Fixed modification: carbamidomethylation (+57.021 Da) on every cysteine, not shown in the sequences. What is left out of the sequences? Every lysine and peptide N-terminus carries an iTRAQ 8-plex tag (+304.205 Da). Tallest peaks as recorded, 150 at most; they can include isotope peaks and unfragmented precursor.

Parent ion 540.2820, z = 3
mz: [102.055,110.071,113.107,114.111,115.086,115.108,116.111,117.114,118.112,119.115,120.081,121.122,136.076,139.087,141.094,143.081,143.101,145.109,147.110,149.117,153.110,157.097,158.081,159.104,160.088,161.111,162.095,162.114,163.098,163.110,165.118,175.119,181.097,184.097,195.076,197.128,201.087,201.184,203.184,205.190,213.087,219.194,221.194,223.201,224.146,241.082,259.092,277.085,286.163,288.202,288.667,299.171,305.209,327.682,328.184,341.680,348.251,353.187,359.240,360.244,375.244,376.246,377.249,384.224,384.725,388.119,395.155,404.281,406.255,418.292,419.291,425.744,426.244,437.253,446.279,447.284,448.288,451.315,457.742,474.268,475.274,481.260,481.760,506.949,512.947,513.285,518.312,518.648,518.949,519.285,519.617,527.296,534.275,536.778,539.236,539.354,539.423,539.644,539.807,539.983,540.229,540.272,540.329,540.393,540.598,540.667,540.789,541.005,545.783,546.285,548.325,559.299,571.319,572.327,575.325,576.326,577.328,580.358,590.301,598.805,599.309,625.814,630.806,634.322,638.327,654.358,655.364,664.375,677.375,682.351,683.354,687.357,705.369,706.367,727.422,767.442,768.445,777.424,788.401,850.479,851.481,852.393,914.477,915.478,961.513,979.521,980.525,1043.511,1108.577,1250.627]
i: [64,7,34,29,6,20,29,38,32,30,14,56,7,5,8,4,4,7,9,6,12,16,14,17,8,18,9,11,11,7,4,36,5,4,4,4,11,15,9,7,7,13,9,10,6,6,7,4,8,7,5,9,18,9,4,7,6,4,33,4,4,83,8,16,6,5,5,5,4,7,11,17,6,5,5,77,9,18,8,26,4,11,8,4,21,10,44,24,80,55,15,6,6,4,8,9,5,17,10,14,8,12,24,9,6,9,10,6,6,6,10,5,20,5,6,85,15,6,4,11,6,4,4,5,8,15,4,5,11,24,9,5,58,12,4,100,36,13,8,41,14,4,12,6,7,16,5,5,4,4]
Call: AAEEM(ox)LT(-h2o)PDALR (highly likely, 90%)
Formula: C62[13C]7H115N18[15N]O23S; Matched intensity: 63%; Protein match: Malate synthase (MS, B7FYT9); Species: Phaeodactylum tricornutum; Observed mass: 1617.824 Da; Residues whose order the peaks leave open: none
Peak identities: imm E = 102.055, tag reporter = 113.107, tag reporter = 114.111, tag reporter = 115.108, tag reporter = 116.111, tag reporter = 117.114, tag reporter = 118.112, tag reporter = 119.115, tag reporter = 121.122, y1 = 175.119, internal-T(-h2o)P = 181.097, internal-LT(-h2o) = 197.128, internal-AE = 201.087, internal-PD = 213.087, internal-EE-H2O = 241.082, internal-EE = 259.092, internal-EM(ox) = 277.085, y5^2 = 286.163, y2 = 288.202, y6^2 = 327.682, y6^2 iso1 = 328.184, a1 = 348.251, y3 = 359.240, y3 iso1 = 360.244, b1 = 376.246, b1 iso1 = 377.249, y7^2 = 384.224, y7^2 iso1 = 384.725, a2 = 419.291, y8-CH4SO^2 = 425.744, y8-CH4SO^2 iso1 = 426.244, b2 = 447.284, b2 iso1 = 448.288, y8^2 = 457.742, y4 = 474.268, y4 iso1 = 475.274, prec-CH4SO^3 = 518.949, prec-CH4SO^3 iso1 = 519.285, prec-CH4SO^3 iso2 = 519.617, prec-H2O^3 = 534.275, a3 = 548.325, y5 = 571.319, y5 iso1 = 572.327, b3 = 576.326, b3 iso1 = 577.328, y6 = 654.358, y6 iso1 = 655.364, a4 = 677.375, b4-H2O = 687.357, b4 = 705.369, b4 iso1 = 706.367, y7 = 767.442, y7 iso1 = 768.445, y8-CH4SO = 850.479, y8-CH4SO iso1 = 851.481, b5 = 852.393, y8 = 914.477, y8 iso1 = 915.478, y9-CH4SO = 979.521, y9-CH4SO iso1 = 980.525, y9 = 1043.511

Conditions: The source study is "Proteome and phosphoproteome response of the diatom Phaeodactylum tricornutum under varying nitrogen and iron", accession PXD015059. The sample derives from Phaeodactylum tricornutum. Recorded for this sample: material: cells. Protease used: trypsin. Source instrument: LTQ Orbitrap Velos.